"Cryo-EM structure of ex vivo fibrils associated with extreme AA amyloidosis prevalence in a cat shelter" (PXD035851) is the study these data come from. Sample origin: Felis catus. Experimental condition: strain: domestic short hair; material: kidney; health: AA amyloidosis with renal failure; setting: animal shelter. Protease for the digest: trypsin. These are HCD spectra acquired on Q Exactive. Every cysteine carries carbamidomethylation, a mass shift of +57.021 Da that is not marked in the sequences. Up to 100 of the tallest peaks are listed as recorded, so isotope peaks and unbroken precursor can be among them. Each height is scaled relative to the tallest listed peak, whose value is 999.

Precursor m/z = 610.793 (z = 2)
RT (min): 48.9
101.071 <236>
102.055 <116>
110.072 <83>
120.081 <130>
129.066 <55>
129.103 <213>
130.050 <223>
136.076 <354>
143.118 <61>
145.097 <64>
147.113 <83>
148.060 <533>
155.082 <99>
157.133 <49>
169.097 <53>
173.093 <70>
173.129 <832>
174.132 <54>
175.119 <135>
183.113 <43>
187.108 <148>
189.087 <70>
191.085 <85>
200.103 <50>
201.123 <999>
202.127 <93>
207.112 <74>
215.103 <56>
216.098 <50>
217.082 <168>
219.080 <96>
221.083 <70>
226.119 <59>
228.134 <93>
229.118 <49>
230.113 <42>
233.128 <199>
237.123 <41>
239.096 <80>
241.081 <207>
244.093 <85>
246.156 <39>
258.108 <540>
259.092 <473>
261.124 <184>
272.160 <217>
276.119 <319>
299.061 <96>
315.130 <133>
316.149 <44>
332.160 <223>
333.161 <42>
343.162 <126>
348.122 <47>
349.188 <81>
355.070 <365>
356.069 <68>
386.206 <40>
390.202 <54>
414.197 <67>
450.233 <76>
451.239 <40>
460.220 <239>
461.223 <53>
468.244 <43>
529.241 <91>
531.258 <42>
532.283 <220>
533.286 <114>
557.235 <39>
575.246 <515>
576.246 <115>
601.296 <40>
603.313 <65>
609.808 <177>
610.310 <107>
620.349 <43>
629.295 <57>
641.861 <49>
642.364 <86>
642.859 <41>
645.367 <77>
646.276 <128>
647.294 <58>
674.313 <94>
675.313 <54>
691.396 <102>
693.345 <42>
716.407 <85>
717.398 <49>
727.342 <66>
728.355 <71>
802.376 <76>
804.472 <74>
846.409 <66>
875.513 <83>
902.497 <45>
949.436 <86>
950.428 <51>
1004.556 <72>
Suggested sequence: SLAPYAQDVQE
Probability correct: 99%
Alternative assignments: nothing close
Theoretical neutral mass: 1219.5721 Da; Explained intensity: 52%; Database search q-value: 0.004; Neutral mass: 1219.571 Da; Order not shown by the fragments: S1-L2, P4-A6, Q7-V9
Marked peaks:
| m/z | ion |
|---|---|
| 101.071 | imm(Q) |
| 102.055 | imm(E) |
| 130.050 | y(1)-H2O |
| 136.076 | imm(Y) |
| 148.060 | y(1) |
| 173.129 | a(2) |
| 174.132 | a(2) iso1 |
| 183.113 | b(2)-H2O |
| 201.123 | b(2) |
| 202.127 | b(2) iso1 |
| 258.108 | y(2)-H2O |
| 259.092 | y(2)-NH3 |
| 272.160 | b(3) |
| 276.119 | y(2) |
| 315.130 | int(AQD) |
| 332.160 | int(APY) |
| 333.161 | int(APY) iso1 |
| 343.162 | int(QDV) |
| 414.197 | int(AQDV) |
| 460.220 | int(PYAQ) |
| 461.223 | int(PYAQ) iso1 |
| 575.246 | int(PYAQD) |
| 576.246 | int(PYAQD) iso1 |
| 603.313 | b(6) |
| 674.313 | int(PYAQDV) |
| 675.313 | int(PYAQDV) iso1 |